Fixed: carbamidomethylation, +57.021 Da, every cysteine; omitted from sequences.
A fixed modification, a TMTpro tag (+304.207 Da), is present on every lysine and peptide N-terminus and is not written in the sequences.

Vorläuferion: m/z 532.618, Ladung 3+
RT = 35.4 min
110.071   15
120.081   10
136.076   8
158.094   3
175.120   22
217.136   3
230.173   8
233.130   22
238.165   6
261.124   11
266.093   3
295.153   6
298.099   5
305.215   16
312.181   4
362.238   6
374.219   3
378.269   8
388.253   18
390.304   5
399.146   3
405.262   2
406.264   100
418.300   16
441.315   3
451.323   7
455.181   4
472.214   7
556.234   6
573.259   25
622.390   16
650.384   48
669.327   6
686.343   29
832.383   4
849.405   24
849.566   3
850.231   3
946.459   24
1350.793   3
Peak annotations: y1+ at 175.120; y2+ at 312.181; y3+ at 472.214; y4+ at 573.259; y5+ at 686.343; y6+ at 849.405; y7+ at 946.459; b1+ at 406.264; b3+ at 650.384; y1-NH3+ at 158.094; y2-NH3+ at 295.153; y3-NH3+ at 455.181; y4-NH3+ at 556.234; y6-NH3+ at 832.383; a1+ at 378.269; a3+ at 622.390; PY-CO internal at 233.130; PY internal at 261.124; CH internal at 298.099; TCH internal at 399.146; imm H at 110.071; imm F at 120.081; imm Y at 136.076; cleaved tag at 305.215
Top hit: TPFPYITCHR
ID confidence: 99%
Other possibilities: none
Mods: only the fixed ones
Explained intensity: 81%
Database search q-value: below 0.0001
From protein: Drebrin (Dbn1, Q9QXS6)

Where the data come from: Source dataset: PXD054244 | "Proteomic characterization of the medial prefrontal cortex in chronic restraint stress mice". This sample is of Mus musculus origin. Conditions of this sample: material: medial prefrontal cortex. Digested with trypsin. The spectra were recorded on Orbitrap Fusion Lumos.